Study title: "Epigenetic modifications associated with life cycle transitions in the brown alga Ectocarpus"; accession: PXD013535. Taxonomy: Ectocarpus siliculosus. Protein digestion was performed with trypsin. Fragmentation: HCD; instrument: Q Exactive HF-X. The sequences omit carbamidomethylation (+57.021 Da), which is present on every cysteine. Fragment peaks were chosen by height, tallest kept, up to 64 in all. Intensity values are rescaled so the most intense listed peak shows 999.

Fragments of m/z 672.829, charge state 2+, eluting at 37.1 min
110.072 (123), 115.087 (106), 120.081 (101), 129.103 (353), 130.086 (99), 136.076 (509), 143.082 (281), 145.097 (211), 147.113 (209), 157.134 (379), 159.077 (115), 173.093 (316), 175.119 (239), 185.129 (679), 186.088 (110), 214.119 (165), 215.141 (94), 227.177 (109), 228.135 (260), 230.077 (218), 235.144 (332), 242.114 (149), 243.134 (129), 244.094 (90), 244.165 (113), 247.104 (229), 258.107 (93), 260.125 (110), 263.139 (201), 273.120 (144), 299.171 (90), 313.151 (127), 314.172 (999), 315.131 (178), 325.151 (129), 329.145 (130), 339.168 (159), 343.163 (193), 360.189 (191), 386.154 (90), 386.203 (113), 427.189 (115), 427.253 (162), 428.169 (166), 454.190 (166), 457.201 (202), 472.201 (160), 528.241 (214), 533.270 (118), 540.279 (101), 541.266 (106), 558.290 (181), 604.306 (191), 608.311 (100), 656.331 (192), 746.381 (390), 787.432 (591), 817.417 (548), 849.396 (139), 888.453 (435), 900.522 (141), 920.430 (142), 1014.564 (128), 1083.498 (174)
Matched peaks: y1 +R 175.119; y5 533.270; y6 +A 604.306; y8 +AA 746.381; y9 +A 817.417; y10 +A 888.453; b2 +AA 143.082; b3 +A 214.119; b4 +D 329.145; b5 +Q 457.201; b6 +A 528.241; b13 1083.498; a2 115.087; int. AAD 258.107; int. ADQ 315.131; int. AAAE 343.163
Peptide candidates:
  AAADQAAAAAAEASR: secure, 99%
Modifications: none | Calculated mass: 1343.6430 Da | Bond coverage: 10 of 14 | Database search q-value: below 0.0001 | Protein: Uncharacterized protein (Esi_0041_0063, D8LMT9) | Protein positions: 73-87 | Species: Ectocarpus siliculosus | Order not shown by the fragments: A11-A13